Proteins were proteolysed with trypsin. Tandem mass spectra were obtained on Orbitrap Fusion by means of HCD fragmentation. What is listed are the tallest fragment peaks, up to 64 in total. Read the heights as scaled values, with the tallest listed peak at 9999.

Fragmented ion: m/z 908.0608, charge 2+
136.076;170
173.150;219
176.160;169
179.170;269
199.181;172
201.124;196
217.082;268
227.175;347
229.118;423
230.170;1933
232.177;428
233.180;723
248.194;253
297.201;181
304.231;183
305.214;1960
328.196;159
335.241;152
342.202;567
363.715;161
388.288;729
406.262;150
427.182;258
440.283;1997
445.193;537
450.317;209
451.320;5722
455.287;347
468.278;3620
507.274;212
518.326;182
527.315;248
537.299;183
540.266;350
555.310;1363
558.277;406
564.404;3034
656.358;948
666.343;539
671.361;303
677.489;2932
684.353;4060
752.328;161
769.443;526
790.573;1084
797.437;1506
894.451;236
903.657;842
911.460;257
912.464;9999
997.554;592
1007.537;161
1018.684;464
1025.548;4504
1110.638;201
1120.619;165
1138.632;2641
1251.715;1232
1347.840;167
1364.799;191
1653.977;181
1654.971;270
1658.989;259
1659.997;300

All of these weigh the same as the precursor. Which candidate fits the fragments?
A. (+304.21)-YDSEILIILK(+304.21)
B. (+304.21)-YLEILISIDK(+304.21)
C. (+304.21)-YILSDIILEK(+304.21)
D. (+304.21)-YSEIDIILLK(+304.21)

It's D: (+304.21)-YSEIDIILLK(+304.21). Matched fragment ions of the b and y series: 12 for A, 5 for B, 4 for C and 16 for D.

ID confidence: near certain
Peaks accounted for: {"imm Y": 136.076, "int(II-CO)": 199.181, "int(ID-CO)": 201.124, "int(SE)": 217.082, "int(II)": 227.175, "int(ID)": 229.118, "tag ion": 305.214, "int(IDI)": 342.202, "a1": 440.283, "int(SEID)": 445.193, "y1": 451.320, "int(IDII)": 455.287, "b1": 468.278, "a2": 527.315, "b2-H2O": 537.299, "b2": 555.310, "y2": 564.404, "a3": 656.358, "b3-H2O": 666.343, "y3": 677.489, "b3": 684.353, "a4": 769.443, "y4": 790.573, "b4": 797.437, "b5-H2O": 894.451, "y5": 903.657, "b5": 912.464, "a6": 997.554, "b6-H2O": 1007.537, "y6": 1018.684, "b6": 1025.548, "a7": 1110.638, "b7-H2O": 1120.619, "b7": 1138.632, "b8": 1251.715, "y9": 1347.840, "b9": 1364.799}